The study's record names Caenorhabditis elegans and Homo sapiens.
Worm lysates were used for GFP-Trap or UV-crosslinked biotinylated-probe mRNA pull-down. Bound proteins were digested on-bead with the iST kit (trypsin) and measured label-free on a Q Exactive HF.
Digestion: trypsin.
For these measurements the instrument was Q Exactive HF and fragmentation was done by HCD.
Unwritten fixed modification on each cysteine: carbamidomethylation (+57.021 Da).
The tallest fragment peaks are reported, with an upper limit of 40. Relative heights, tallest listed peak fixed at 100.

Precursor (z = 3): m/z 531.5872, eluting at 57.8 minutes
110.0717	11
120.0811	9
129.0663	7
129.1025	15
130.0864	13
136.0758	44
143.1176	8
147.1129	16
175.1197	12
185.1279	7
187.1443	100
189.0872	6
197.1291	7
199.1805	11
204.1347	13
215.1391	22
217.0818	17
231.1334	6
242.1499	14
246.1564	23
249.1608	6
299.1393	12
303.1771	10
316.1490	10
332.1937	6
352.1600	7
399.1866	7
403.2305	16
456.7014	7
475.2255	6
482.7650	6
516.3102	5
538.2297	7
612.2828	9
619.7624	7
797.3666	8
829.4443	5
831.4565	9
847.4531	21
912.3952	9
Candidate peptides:
- GALIYYDGQHNDAR	very strong
Formula: C69H101N21O23 | Theoretical neutral mass: 1591.7379 Da | Precursor error: +1.2 ppm | Explained intensity: 32% | Bond coverage: 10 of 13 | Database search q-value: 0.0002
Matched peaks: 110.0717 -> imm H; 129.0663 -> b_2; 136.0758 -> imm Y; 175.1197 -> y_1; 242.1499 -> b_3; 246.1564 -> y_2; 399.1866 -> y_7^2; 456.7014 -> y_8^2; 475.2255 -> y_4; 538.2297 -> y_9^2; 612.2828 -> y_5; 619.7624 -> y_10^2; 797.3666 -> y_7; 912.3952 -> y_8